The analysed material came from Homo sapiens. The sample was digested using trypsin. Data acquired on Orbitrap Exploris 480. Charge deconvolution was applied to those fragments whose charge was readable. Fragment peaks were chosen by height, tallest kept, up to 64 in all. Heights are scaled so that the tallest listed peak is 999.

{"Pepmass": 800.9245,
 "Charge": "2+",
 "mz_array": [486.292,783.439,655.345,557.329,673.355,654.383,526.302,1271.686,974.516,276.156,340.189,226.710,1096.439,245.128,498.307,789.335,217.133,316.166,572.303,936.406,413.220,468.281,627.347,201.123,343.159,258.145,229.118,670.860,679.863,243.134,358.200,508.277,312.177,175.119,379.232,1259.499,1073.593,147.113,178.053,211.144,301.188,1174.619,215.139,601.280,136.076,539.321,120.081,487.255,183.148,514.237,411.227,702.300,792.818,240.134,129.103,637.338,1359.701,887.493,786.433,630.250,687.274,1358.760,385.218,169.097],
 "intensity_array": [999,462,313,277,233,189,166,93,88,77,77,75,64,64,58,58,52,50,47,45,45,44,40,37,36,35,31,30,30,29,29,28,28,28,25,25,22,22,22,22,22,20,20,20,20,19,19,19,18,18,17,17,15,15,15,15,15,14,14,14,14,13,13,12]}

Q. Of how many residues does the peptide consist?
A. The peptide is 16 residues long.

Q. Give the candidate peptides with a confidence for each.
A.
1) LESPTVSTLTPSSPGK (almost certain)

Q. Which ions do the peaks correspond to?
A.
- y7-H2O, 655.345
- y7, 673.355
- y13, 1271.686
- y10, 974.516
- y6, 572.303
- b6, 627.347
- y14-H2O++, 670.860
- y14++, 679.863
- b2, 243.134
- y11, 1073.593
- y1, 147.113
- y3, 301.188
- y12, 1174.619
- a2, 215.139
- y1-H2O, 129.103
- y9, 887.493
- y8, 786.433

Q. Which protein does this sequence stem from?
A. Pyrroline-5-carboxylate reductase 2 (PYCR2, Q96C36), residues 292 to 307.

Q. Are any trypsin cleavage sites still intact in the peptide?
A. No missed sites.